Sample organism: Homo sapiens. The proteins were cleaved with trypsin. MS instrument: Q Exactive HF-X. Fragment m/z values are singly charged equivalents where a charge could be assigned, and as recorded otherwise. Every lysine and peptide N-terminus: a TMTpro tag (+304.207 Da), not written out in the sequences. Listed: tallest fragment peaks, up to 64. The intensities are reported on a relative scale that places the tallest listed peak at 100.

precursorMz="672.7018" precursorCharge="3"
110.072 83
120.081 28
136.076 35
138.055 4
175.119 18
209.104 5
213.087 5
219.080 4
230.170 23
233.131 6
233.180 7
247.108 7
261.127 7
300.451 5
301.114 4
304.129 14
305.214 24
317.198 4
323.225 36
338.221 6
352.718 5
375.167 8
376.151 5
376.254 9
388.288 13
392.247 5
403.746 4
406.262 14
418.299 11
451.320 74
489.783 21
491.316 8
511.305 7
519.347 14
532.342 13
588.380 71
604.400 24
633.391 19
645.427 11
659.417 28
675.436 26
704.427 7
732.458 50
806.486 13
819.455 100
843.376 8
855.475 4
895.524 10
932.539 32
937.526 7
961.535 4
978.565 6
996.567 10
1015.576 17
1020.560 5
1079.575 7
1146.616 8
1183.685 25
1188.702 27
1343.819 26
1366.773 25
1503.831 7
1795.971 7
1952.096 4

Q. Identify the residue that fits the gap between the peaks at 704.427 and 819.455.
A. The observed gap, 115.028, agrees with the residue mass of aspartate (D), 115.027.

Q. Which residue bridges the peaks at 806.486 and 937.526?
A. They sit 131.040 apart, and that matches methionine (M) (residue mass 131.040).

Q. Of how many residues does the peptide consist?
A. Number of residues: 12.

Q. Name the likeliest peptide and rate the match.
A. TLNADLM[+15.9949]MFAHK (0.99)

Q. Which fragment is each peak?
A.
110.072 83 imm H
120.081 28 imm F
136.076 35 ?
138.055 4 ?
175.119 18 ?
209.104 5 internal AH
213.087 5 ?
219.080 4 ?
230.170 23 ?
233.131 6 internal LM[+15.9949]-CO
233.180 7 ?
247.108 7 ?
261.127 7 internal LM[+15.9949]
300.451 5 ?
301.114 4 internal NAD
304.129 14 ?
305.214 24 whole tag
317.198 4 ?
323.225 36 ?
338.221 6 ?
352.718 5 ?
375.167 8 ?
376.151 5 internal DLM[+15.9949]
376.254 9 ?
388.288 13 ?
392.247 5 ?
403.746 4 y4^2
406.262 14 b1
418.299 11 ?
451.320 74 y1
489.783 21 ?
491.316 8 ?
511.305 7 ?
519.347 14 b2
532.342 13 ?
588.380 71 y2
604.400 24 ?
633.391 19 b3
645.427 11 ?
659.417 28 y3
675.436 26 ?
704.427 7 b4
732.458 50 ?
806.486 13 y4
819.455 100 b5
843.376 8 ?
855.475 4 ?
895.524 10 ?
932.539 32 b6
937.526 7 y5
961.535 4 ?
978.565 6 ?
996.567 10 ?
1015.576 17 b7-CH4SO
1020.560 5 y6-CH4SO
1079.575 7 b7
1146.616 8 b8-CH4SO
1183.685 25 ?
1188.702 27 ?
1343.819 26 ?
1366.773 25 ?
1503.831 7 ?
1795.971 7 ?
1952.096 4 ?

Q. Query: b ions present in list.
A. b1, b2, b3, b4, b5, b6 and b7.

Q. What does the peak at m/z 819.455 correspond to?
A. m/z 819.455 corresponds to b5, i.e. the first 5 residues (TLNAD), charge 1+.

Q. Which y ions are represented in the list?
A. y1, y2, y3, y4 and y5.

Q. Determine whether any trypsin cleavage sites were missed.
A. No, none.